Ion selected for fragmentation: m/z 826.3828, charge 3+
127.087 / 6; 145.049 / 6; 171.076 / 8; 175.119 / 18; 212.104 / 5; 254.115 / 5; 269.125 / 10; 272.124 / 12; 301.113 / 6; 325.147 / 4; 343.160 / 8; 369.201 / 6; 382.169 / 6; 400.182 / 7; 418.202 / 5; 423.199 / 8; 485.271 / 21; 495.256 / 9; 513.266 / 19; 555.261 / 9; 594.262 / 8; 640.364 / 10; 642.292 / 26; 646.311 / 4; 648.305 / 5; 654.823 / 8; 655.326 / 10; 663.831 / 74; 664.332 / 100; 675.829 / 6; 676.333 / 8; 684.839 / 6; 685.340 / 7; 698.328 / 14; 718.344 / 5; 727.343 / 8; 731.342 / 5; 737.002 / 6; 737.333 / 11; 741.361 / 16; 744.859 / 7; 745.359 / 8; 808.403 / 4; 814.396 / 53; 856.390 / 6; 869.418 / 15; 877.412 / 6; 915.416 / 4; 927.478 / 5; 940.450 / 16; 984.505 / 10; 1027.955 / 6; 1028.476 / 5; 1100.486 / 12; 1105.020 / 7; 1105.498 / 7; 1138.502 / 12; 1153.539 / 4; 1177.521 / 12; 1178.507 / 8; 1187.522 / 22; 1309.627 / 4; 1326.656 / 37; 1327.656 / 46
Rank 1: GPGGPGPQTQGQDISC(cam)AQVSHQDR [high]
PTMs: carbamidomethylation on C16
Error: +4.7 ppm
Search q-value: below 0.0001
Protein: Cornulin (CRNN, A0A3Q1M0A1)
Protein positions: 146-169
Taxon: Bos taurus
Order taken from the database: G1-G3, P5-G6, P7-Q8, T9-Q10, G11-D13, Q22-D23
Matched peaks:
mz,ion
127.09,a2
175.12,y1
212.10,b3
269.13,b4
301.11,int. GQD
418.20,y3
423.20,b6
555.26,y4
594.26,y10²⁺
642.29,y5
648.31,b8
731.34,b9-H2O
741.36,y6
869.42,y7
877.41,b10
915.42,y16²⁺
940.45,y8
1027.96,y18²⁺
1100.49,y9
1105.02,y20²⁺
1177.52,b13
1187.52,y10

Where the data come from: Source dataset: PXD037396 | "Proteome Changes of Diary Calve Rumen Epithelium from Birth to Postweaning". This sample is of Bos taurus origin. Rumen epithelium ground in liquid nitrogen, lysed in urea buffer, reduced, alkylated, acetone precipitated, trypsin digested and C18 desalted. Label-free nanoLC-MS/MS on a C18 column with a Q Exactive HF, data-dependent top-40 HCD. The sample: strain: Holstein; material: rumen epithelium. Proteins were cut into peptides with trypsin. Note that the data were acquired on Q Exactive HF with HCD fragmentation.